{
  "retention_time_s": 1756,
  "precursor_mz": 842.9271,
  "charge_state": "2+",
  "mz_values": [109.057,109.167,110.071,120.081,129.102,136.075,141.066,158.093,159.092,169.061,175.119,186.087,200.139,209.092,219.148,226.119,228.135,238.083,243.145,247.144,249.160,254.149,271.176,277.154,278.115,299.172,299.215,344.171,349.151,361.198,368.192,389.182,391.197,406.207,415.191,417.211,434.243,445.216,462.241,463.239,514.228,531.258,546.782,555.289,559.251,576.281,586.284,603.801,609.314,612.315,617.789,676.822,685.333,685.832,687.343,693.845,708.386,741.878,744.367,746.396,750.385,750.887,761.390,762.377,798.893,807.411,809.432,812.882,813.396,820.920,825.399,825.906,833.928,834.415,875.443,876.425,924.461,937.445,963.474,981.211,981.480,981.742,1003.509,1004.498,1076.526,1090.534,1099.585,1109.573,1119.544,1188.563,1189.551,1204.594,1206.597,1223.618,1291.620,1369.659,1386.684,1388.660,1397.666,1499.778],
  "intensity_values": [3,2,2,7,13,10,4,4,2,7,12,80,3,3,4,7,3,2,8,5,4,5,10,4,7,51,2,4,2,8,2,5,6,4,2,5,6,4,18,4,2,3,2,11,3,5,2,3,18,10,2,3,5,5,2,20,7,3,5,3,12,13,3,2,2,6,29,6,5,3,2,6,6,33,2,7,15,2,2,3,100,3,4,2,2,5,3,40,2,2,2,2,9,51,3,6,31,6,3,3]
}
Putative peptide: ANIYNKGDTVFTWR (confidence 99%)
PTMs: none; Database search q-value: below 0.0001; Protein: beta-N-acetylhexosaminidase (Amuc_2019, B2UP58); Protein positions: 349-362; Species: Akkermansia muciniphila; Precursor neutral mass: 1683.840 Da; Order not shown by the fragments: none
Peak annotations: 120.081 (imm F); 136.075 (imm Y); 158.093 (a2); 159.092 (imm W); 169.061 (b2-NH3); 175.119 (y1); 186.087 (b2); 200.139 (NI-CO internal); 228.135 (NI internal); 243.145 (NK internal); 249.160 (IY-CO internal); 271.176 (a3); 277.154 (IY internal); 278.115 (YN internal); 299.172 (b3); 344.171 (y2-NH3); 361.198 (y2); 391.197 (NIY internal); 406.207 (YNK internal); 415.191 (NKGD internal); 434.243 (a4); 445.216 (b4-NH3); 462.241 (b4); 546.782 (y9-NH3(2+)); 555.289 (y9(2+)); 559.251 (b5-NH3); 576.281 (b5); 603.801 (b11-NH3(2+)); 609.314 (y4); 612.315 (b11(2+)); 685.333 (y11-NH3(2+)); 685.832 (y11-NH3(2+) iso1); 687.343 (b6-NH3); 693.845 (y11(2+)); 708.386 (y5); 741.878 (y12-NH3(2+)); 744.367 (b7-NH3); 750.385 (y12(2+)); 750.887 (y12(2+) iso1); 761.390 (b7); 798.893 (y13-NH3(2+)); 807.411 (y13(2+)); 809.432 (y6); 833.928 (precursor-H2O(2+)); 834.415 (precursor-NH3(2+)); 876.425 (b8); 924.461 (y7); 963.474 (y8-H2O); 981.480 (y8); 1076.526 (b10); 1109.573 (y9); 1206.597 (b11-NH3); 1223.618 (b11); 1369.659 (y11-NH3); 1386.684 (y11); 1499.778 (y12)
Looks chimeric with: VFFSNSGAESNDGLIK [z=2] - 247.144 (b2); 875.443 (y8); 1003.509 (y10); 1090.534 (y11); 1291.620 (y13)

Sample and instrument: Biological source: Akkermansia muciniphila ATCC BAA-835. Experimental condition: strain: MucT (ATCC BAA-835); material: cells; medium: basal medium; treatment: vehicle control; time: 21 h. Enzyme used for proteolysis: trypsin. Precursors were fragmented using HCD; instrument: Orbitrap Exploris 480.